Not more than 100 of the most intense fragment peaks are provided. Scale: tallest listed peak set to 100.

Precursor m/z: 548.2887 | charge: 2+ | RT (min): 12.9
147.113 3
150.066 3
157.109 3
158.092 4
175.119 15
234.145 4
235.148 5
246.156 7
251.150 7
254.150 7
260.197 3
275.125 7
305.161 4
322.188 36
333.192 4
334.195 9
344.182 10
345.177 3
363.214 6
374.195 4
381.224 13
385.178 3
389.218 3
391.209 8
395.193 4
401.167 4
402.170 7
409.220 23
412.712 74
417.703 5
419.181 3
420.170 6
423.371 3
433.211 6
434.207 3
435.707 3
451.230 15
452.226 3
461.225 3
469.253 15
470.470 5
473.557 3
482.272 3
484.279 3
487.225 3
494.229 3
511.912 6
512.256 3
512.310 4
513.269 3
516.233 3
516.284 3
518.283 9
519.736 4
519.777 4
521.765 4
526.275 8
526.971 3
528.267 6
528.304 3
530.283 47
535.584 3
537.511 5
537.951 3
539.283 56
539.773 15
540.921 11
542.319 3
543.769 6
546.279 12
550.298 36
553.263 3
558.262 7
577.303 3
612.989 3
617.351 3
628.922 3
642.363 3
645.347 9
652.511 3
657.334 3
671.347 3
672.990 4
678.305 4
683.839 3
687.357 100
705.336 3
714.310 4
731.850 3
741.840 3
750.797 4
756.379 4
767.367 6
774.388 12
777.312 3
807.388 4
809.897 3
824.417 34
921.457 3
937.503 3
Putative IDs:
1. GTLHHVEFR, high, 99%
Modified residues: none | Calculated monoisotopic mass: 1094.5621 Da | Error: +0.7 ppm | Matched intensity: 65% | Backbone bonds with an ion: 8 of 8 | From protein: VOC domain-containing protein (TGME49_205130, S8F2M0) | Location: 4657-4665 | Observed mass: 1094.563 Da | Residues the ladder does not order: none
Ions assigned: y_1 = 175.119, y_2 = 322.188, y_3 = 451.230, y_4 = 550.298, y_5 = 687.357, y_5++ = 344.182, y_6 = 824.417, y_6++ = 412.712, y_7 = 937.503, y_7++ = 469.253, y_8++ = 519.777, b_4 = 409.220, b_5 = 546.279, b_6 = 645.347, b_7 = 774.388, b_8 = 921.457, y_1-H2O = 157.109, y_1-NH3 = 158.092, y_2-NH3 = 305.161, y_3-NH3 = 434.207, y_6-NH3 = 807.388, b_3-H2O = 254.150, b_4-H2O = 391.209, b_5-H2O = 528.267, b_7-H2O = 756.379, b_8-H2O++ = 452.226, a_4 = 381.224, a_5 = 518.283, a_6 = 617.351, p-H2O++ = 539.283, p-NH3++ = 539.773, int LH = 251.150, int HH = 275.125, int HHV = 374.195

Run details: Material from Toxoplasma gondii ME49 was analysed. Proximity-labelling proteomics in Toxoplasma gondii to map protein neighbourhoods of the inner conoid. CF5-TurboID samples were compared with cytosolic TurboID controls, and N- and C-terminal ICAT TurboID fusions were compared with matching controls, with two to three biological replicates each. Sample conditions: extract: streptavidin enrichment of biotinylated proteins, in-gel tryptic digest. The digesting enzyme was trypsin.